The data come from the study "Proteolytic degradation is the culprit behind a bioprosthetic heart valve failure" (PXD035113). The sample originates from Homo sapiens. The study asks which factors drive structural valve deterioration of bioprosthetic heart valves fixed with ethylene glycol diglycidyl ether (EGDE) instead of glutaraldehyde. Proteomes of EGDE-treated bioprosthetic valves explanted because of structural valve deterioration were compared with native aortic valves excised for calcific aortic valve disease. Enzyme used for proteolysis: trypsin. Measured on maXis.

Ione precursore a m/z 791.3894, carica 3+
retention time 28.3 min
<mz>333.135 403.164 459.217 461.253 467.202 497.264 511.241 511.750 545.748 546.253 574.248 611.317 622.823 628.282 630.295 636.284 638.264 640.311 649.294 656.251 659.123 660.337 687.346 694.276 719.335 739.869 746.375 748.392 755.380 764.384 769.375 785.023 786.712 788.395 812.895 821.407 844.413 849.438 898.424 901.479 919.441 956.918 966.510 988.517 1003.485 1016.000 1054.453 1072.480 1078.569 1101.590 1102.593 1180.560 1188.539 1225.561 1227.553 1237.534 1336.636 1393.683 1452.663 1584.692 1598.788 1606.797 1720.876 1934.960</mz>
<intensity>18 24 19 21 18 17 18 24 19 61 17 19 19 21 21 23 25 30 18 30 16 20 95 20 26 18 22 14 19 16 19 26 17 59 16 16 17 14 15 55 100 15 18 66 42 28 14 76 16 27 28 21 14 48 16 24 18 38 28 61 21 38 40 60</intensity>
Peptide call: QSNNK(cam)YAASSYLSLTPEQWK
Est. probability: 20%
Not ruled out: (cam)-QSNNKYAASSYLSLTPEQWK 15%
The site of the modification is ambiguous.
Observed mass: 2371.146 Da
Matched peaks (top candidate):
459.217,b8-NH3(2+)
461.253,y3
511.241,b9(2+)
545.748,b10-H2O(2+)
636.284,b11(2+)
687.346,y5
746.375,y13-H2O(2+)
755.380,y13(2+)
788.395,y6
901.479,y7
988.517,y8
1101.590,y9
1102.593,y9+i